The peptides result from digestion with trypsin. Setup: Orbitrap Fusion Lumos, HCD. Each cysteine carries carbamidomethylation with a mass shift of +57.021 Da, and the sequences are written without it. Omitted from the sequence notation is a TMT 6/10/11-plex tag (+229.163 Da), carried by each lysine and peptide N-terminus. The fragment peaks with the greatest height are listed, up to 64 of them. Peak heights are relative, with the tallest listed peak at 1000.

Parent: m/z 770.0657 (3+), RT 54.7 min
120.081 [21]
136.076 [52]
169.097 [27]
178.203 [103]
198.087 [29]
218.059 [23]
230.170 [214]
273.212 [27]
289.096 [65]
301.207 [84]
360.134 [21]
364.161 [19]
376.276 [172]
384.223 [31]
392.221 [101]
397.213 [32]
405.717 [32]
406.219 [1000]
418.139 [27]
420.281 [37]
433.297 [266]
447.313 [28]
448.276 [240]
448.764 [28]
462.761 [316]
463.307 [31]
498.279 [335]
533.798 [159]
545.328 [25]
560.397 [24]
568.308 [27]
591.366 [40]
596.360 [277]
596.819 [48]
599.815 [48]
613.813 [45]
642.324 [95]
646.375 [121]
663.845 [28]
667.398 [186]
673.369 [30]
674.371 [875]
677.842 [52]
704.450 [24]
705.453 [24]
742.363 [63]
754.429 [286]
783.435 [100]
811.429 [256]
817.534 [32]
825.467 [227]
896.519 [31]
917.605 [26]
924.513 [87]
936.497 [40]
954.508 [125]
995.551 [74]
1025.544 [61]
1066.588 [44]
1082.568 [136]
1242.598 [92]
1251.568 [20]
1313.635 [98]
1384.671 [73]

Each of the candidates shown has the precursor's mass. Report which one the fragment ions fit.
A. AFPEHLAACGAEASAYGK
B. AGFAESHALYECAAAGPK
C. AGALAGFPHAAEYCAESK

A, i.e. AFPEHLAACGAEASAYGK. Matched b and y ions: 28 for A, 2 for B and 3 for C.

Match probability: 0.99
Assigned peaks:
* 120.081 = imm(F)
* 136.076 = imm(Y)
* 218.059 = int. CG
* 230.170 = whole tag
* 273.212 = a1
* 289.096 = int. ACG
* 301.207 = b1
* 360.134 = int. AACG
* 364.161 = int. PEH
* 376.276 = y1
* 397.213 = b5-H2O++
* 406.219 = b5++
* 418.139 = int. CGAE
* 420.281 = a2
* 433.297 = y2
* 448.276 = b2
* 462.761 = b6++
* 498.279 = b7++
* 533.798 = b8++
* 545.328 = b3
* 596.360 = y3
* 613.813 = b9++
* 642.324 = b10++
* 646.375 = a4
* 667.398 = y4
* 674.371 = b4
* 677.842 = b11++
* 742.363 = b12++
* 754.429 = y5
* 783.435 = a5
* 811.429 = b5
* 825.467 = y6
* 896.519 = a6
* 924.513 = b6
* 936.497 = y7-H2O
* 954.508 = y7
* 995.551 = b7
* 1025.544 = y8
* 1066.588 = b8
* 1082.568 = y9
* 1242.598 = y10
* 1313.635 = y11
* 1384.671 = y12